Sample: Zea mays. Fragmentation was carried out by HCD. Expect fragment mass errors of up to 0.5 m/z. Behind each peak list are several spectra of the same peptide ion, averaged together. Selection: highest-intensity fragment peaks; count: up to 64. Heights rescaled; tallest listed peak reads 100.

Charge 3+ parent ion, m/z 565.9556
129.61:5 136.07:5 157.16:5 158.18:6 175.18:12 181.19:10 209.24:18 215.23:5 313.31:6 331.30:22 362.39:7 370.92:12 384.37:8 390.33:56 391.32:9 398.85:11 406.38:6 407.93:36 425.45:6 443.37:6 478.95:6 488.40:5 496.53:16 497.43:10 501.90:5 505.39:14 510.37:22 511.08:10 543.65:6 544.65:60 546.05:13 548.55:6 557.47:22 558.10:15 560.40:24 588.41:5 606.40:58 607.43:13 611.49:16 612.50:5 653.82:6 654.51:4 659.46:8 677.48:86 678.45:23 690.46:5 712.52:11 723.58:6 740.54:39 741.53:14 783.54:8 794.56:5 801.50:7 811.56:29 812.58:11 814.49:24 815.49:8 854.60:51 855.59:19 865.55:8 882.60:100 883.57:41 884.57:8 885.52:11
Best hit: RININEAAHATDGTGR, probability 0.99
Formula: C68H114N26O25
Calculated mass: 1694.8448 Da
Bonds covered: 10 of 15
Order not fixed by the main ion series: R1-N3, I4-N5, G13-G15
Annotation: y1 = 175.18 | y4 = 390.33 | y5 = 505.39 | y6 = 606.40 | y7 = 677.48 | y8 = 814.49 | y8²⁺ = 407.93 | y9 = 885.52 | y9²⁺ = 443.37 | y10²⁺ = 478.95 | b3 = 384.37 | b5 = 611.49 | b6 = 740.54 | b6²⁺ = 370.92 | b7 = 811.56 | b7²⁺ = 406.38 | b8 = 882.60 | b9²⁺ = 510.37 | b10²⁺ = 546.05 | y1-H2O = 157.16 | y1-NH3 = 158.18 | y2-NH3 = 215.23 | y6-H2O = 588.41 | y7-H2O = 659.46 | y8-H2O²⁺ = 398.85 | b6-NH3 = 723.58 | b7-NH3 = 794.56 | b8-NH3 = 865.55 | a6 = 712.52 | a7 = 783.54 | p-H2O³⁺ = 560.40 | y4 isotope = 391.32 | y6 isotope = 607.43 | b5 isotope = 612.50 | y7 isotope = 678.45 | b6 isotope = 741.53 | b7 isotope = 812.58 | y8 isotope = 815.49 | b8 isotope = 883.57